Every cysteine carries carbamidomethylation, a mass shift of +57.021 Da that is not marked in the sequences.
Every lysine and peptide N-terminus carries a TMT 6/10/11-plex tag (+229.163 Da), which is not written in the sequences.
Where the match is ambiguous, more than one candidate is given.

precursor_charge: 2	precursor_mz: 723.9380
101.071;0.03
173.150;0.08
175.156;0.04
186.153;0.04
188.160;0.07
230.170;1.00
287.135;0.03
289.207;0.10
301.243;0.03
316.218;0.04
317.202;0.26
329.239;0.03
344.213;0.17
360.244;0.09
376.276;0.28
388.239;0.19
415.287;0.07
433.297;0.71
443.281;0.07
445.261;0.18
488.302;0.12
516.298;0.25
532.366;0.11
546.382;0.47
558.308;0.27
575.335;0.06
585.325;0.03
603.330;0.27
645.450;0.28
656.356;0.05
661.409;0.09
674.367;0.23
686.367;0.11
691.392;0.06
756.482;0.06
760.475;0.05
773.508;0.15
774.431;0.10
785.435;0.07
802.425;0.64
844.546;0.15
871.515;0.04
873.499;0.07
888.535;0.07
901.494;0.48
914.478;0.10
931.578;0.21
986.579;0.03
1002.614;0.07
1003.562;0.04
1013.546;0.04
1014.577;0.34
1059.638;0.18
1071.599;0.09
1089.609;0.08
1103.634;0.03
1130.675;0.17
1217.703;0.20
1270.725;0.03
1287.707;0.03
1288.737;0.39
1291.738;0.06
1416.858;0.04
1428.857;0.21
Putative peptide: SAGASAQVLGK
How sure: 0.99
PTMs: only the fixed ones
Chemical formula: C57[13C]8H113N15[15N]2O19
Theoretical neutral mass: 1445.8608 Da
Precursor error: +0.5 ppm
Matched intensity: 73%
Backbone bonds with an ion: 10 of 10
Protein's organism: Staphylococcus aureus
Precursor neutral mass: 1445.861 Da
Order not fixed by the main ion series: none
Interpreted peaks:
101.071;0.03 "Q immonium"
173.150;0.08 "n/a"
175.156;0.04 "n/a"
186.153;0.04 "n/a"
188.160;0.07 "n/a"
230.170;1.00 "whole tag"
287.135;0.03 "SAQ internal"
289.207;0.10 "a1"
301.243;0.03 "n/a"
316.218;0.04 "n/a"
317.202;0.26 "b1"
329.239;0.03 "n/a"
344.213;0.17 "n/a"
360.244;0.09 "a2"
376.276;0.28 "y1"
388.239;0.19 "b2"
415.287;0.07 "y2-18"
433.297;0.71 "y2"
443.281;0.07 "n/a"
445.261;0.18 "b3"
488.302;0.12 "a4"
516.298;0.25 "b4"
532.366;0.11 "n/a"
546.382;0.47 "y3"
558.308;0.27 "n/a"
575.335;0.06 "a5"
585.325;0.03 "b5-18"
603.330;0.27 "b5"
645.450;0.28 "y4"
656.356;0.05 "b6-18"
661.409;0.09 "n/a"
674.367;0.23 "b6"
686.367;0.11 "n/a"
691.392;0.06 "n/a"
756.482;0.06 "y5-17"
760.475;0.05 "n/a"
773.508;0.15 "y5"
774.431;0.10 "a7"
785.435;0.07 "n/a"
802.425;0.64 "b7"
844.546;0.15 "y6"
871.515;0.04 "n/a"
873.499;0.07 "a8"
888.535;0.07 "n/a"
901.494;0.48 "b8"
914.478;0.10 "n/a"
931.578;0.21 "y7"
986.579;0.03 "a9"
1002.614;0.07 "y8"
1003.562;0.04 "n/a"
1013.546;0.04 "n/a"
1014.577;0.34 "b9"
1059.638;0.18 "y9"
1071.599;0.09 "b10"
1089.609;0.08 "n/a"
1103.634;0.03 "n/a"
1130.675;0.17 "y10"
1217.703;0.20 "n/a"
1270.725;0.03 "n/a"
1287.707;0.03 "n/a"
1288.737;0.39 "n/a"
1291.738;0.06 "n/a"
1416.858;0.04 "n/a"
1428.857;0.21 "n/a"

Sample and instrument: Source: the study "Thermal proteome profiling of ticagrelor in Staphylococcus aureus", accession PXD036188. Biological source: Staphylococcus aureus. Two-dimensional thermal proteome profiling (temperature and ticagrelor concentration) was used to find proteins whose stability or abundance changes when Staphylococcus aureus lysate or live cells are exposed to the antiplatelet drug ticagrelor. This was part of a study of drug combinations in Gram-positive bacteria, where ticagrelor synergised with cationic antibiotics. Recorded for this sample: tmt mix: ticagrelor doses and temperatures (2D thermal proteome profiling). Proteins were cut into peptides with trypsin. These spectra were measured on Q Exactive.